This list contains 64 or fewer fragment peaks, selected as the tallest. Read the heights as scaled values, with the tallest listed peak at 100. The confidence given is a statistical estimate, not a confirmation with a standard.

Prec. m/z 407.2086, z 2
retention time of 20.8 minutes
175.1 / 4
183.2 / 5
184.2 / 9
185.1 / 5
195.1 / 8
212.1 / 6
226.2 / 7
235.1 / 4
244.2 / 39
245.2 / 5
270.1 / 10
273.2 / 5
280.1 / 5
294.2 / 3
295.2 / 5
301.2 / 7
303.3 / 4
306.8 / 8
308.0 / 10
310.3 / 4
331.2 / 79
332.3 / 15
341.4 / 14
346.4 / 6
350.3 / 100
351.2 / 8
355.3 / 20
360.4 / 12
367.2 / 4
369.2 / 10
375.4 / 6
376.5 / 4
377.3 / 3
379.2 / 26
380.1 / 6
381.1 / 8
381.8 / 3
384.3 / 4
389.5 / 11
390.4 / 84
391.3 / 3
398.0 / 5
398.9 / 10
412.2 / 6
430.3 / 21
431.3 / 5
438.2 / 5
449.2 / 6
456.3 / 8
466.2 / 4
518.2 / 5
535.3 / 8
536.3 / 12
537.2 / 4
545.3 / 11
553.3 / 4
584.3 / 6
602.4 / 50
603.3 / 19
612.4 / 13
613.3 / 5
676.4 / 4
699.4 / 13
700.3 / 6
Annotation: 244.2 -> y2 | 331.2 -> y3 | 430.3 -> y4 | 545.3 -> y5 | 602.4 -> y6 | 699.4 -> y7 | 350.3 -> y7(2+) | 212.1 -> b2 | 384.3 -> b4 | 584.3 -> y6-H2O | 341.4 -> y7-H2O(2+) | 195.1 -> b2-NH3 | 367.2 -> b4-NH3 | 466.2 -> b5-NH3 | 553.3 -> b6-NH3 | 184.2 -> a2 | 431.3 -> y4 M+1 | 603.3 -> y6 M+1 | 700.3 -> y7 M+1
Candidates:
  NPGDVSPK (confidence 99%)
Calculated mass: 812.4028 Da
Error: -0.2 ppm
Share of listed intensity explained: 50%
Precursor neutral mass: 812.403 Da
Order not fixed by the main ion series: P7-K8

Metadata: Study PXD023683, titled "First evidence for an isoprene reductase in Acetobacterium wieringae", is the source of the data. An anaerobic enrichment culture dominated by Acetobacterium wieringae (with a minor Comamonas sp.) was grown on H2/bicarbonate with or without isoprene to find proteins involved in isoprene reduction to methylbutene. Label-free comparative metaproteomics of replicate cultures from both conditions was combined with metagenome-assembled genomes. The sample: organism: enrichment culture (Acetobacterium wieringae and Comamonas sp.); material: cells; medium: H2/bicarbonate minimal medium; treatment: no isoprene; time: 10 days. The protein sample was treated with trypsin for digestion. Instrument used: Orbitrap Fusion Lumos. Fragmentation used: HCD. Expect fragment mass errors of up to 0.5 m/z.